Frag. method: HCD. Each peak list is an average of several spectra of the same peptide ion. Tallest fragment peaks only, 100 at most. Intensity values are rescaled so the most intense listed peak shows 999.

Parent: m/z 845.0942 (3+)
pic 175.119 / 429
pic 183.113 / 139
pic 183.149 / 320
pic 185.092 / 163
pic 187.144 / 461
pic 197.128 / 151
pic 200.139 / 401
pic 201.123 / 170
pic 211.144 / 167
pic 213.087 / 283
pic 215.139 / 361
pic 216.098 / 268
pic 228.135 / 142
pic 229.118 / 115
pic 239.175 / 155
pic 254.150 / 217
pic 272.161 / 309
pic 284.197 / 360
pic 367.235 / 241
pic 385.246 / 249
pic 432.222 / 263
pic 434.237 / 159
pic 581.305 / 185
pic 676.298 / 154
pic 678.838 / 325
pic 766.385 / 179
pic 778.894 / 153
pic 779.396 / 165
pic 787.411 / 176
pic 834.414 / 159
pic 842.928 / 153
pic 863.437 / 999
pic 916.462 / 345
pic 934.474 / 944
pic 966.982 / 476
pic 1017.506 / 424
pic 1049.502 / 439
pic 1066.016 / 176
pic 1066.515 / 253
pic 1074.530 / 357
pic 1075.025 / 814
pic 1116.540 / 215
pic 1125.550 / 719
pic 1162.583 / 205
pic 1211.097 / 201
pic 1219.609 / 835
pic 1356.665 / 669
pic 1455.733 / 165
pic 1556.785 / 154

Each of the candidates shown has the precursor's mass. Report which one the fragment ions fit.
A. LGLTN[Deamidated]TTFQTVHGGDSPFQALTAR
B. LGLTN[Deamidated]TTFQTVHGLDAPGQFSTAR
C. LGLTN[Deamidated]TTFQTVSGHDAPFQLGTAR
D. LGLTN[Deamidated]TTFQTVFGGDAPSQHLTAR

Answer: B

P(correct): 99%
Fragment assignments: 175.119 y1 | 434.237 y4 | 581.305 y5 | 766.385 y7 | 863.437 y8 | 432.222 y8 2+ | 934.474 y9 | 1049.502 y10 | 1162.583 y11 | 1219.609 y12 | 1356.665 y13 | 678.838 y13 2+ | 1455.733 y14 | 1556.785 y15 | 778.894 y15 2+ | 842.928 y16 2+ | 916.462 y17 2+ | 966.982 y18 2+ | 1017.506 y19 2+ | 1075.025 y20 2+ | 1125.550 y21 2+ | 284.197 b3 | 385.246 b4 | 834.414 y16-NH3 2+ | 1066.016 y20-H2O 2+ | 1066.515 y20-NH3 2+ | 1116.540 y21-H2O 2+ | 367.235 b4-H2O | 183.113 TV-H2O internal | 187.144 LT-CO internal | 197.128 LT-H2O internal | 201.123 TV internal | 215.139 LT internal | 229.118 LD internal | 254.150 GLT-H2O internal | 272.161 GLT internal | 779.396 y15 2+ isotope